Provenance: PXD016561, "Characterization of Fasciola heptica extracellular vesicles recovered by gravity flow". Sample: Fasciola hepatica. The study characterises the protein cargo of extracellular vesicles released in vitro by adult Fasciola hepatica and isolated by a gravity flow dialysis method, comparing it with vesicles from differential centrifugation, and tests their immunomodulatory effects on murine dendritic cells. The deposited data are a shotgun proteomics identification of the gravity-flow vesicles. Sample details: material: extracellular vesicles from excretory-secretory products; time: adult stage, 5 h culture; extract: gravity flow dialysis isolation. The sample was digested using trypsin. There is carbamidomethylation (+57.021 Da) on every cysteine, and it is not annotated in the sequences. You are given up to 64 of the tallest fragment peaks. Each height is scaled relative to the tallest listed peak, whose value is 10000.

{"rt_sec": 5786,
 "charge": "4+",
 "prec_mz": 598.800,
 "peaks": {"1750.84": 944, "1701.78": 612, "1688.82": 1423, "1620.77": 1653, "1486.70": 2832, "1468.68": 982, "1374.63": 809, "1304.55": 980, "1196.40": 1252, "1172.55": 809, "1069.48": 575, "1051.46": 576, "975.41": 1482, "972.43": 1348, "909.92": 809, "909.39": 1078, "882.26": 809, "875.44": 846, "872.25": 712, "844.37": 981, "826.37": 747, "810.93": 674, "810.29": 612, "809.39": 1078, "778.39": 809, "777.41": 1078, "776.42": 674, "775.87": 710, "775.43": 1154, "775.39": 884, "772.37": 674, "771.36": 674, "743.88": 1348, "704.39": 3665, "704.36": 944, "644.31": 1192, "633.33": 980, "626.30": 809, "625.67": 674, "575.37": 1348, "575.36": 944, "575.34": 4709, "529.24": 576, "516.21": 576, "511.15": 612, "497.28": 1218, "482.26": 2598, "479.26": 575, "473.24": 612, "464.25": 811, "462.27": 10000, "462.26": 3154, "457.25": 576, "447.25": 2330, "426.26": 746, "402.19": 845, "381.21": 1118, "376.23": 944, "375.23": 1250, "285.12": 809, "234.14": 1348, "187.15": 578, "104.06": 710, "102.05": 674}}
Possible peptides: {"VSQSLQEAGDRISDMAEISTVR": 0.90}
Calculated monoisotopic mass: 2391.1700 Da
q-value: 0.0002
Precursor neutral mass: 2391.171 Da
Order taken from the database: V1-S4, L5-Q6, G9-D14, T20-R22
Marked peaks: 462.27 y(4); 575.34 y(5); 704.39 y(6); 1486.70 b(14); 1620.77 y(15); 1688.82 b(16); 375.23 y(3); 497.28 b(5)-H2O; 775.43 y(7); 809.39 b(15)(2+); 1468.68 b(14)-H2O; 775.39 y(14)(2+); 875.44 y(16)(2+); 402.19 b(4); 102.05 Imm-E; 772.37 b(7)